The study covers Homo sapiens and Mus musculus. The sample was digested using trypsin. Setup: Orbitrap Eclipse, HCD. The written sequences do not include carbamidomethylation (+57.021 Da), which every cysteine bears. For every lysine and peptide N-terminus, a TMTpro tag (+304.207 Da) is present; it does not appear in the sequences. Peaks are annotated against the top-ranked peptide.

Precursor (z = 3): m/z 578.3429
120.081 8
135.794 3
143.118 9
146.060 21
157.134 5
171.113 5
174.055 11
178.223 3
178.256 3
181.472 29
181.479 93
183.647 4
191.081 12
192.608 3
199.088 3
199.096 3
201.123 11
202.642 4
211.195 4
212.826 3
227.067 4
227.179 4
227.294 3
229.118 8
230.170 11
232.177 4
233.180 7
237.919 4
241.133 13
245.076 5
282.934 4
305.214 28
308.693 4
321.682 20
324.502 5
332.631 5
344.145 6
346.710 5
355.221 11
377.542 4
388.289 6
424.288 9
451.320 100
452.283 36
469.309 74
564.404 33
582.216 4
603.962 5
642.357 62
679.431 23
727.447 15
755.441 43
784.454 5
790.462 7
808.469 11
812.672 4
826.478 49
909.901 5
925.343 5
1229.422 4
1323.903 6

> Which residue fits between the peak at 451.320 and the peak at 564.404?
The observed gap, 113.084, agrees with the residue mass of leucine or isoleucine (L/I), 113.084.

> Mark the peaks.
451.320,y_1
564.404,y_2
679.431,y_3
808.469,y_4
452.283,b_1
642.357,b_2
755.441,b_3
826.478,b_4
790.462,y_4-H2O
424.288,a_1
727.447,a_3
143.118,int(AV-CO)
171.113,int(AV)
201.123,int(VE-CO)
227.067,int(ED-H2O)
229.118,int(VE)
245.076,int(ED)
344.145,int(VED)
120.081,imm(F)
305.214,cleaved tag

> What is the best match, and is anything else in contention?
FW(kyn)LAVEDLK (confidence 90%)

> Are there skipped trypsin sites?
No site was missed.

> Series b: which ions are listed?
b1, b2, b3 and b4.

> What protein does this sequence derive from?
Regulator of G-protein signaling 7 (RGS7, P49802, Homo sapiens), residues 362 to 370; it is shared, with other genes numbering 1.

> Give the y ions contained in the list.
y1, y2, y3 and y4.